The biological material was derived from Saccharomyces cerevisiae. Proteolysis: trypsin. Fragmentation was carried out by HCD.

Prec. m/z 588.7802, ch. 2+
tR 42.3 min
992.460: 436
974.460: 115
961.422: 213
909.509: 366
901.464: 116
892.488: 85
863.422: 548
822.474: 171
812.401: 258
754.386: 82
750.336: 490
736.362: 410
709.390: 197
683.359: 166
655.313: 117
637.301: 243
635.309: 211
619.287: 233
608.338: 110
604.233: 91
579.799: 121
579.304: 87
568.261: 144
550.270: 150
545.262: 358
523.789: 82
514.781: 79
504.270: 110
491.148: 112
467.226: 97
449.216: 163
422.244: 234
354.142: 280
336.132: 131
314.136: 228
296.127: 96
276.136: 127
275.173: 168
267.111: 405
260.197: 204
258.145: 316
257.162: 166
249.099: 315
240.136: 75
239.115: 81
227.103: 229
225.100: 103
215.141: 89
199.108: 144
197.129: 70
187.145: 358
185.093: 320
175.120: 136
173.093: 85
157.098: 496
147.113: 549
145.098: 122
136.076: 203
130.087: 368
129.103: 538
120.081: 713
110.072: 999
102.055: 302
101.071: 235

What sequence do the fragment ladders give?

For the precursor at m/z 588.7802 in charge state 2+, the neutral mass is 1175.546 Da.

y series read C-terminus first; origin at water plus a proton (19.018):
y1 147.113: +128.095 = K
y2 260.197: +113.084 = L/I
y4 504.270: +244.073 = a gap that may be D + E, or M(+15.99) + P (this step gives no order)
y5 635.309: +131.039 = M
y6 750.336: +115.027 = D
y7 863.422: +113.086 = L/I
y8 992.460: +129.038 = E
Interval from the last y ion to the full peptide (MH+): 184.09 = a gap that may be P + S (this step gives no order)

We read the b series from the N-terminus, starting from a proton (1.007):
b2 185.093: +184.086 = a gap that may be P + S (this step gives no order)
b3 314.136: +129.043 = E

Reading, N- to C-terminus: [gap 184.086]ELDM[gap 244.073]LK (unresolved stretches are given as masses). Leu and Ile weigh the same, so both are written L.

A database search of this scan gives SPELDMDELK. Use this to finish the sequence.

SP accounts for the 184.086 gap (calc. 184.085).
DE accounts for the 244.073 gap (calc. 244.070).
The whole peptide comes to 1175.538 Da, against 1175.546 measured.

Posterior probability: 0.99
Assignments: 147.11 = y1+, 863.42 = y7+, 129.10 = y1-H2O+, 157.10 = a2+, 750.34 = y6+, 992.46 = y8+, 130.09 = y1-NH3+, 545.26 = y9++, 185.09 = b2+, 102.06 = immonium E, 314.14 = b3+, 635.31 = y5+, 260.20 = y2+, 974.46 = y8-H2O+, 491.15 = DMDE internal, 504.27 = y4+, 296.13 = b3-H2O+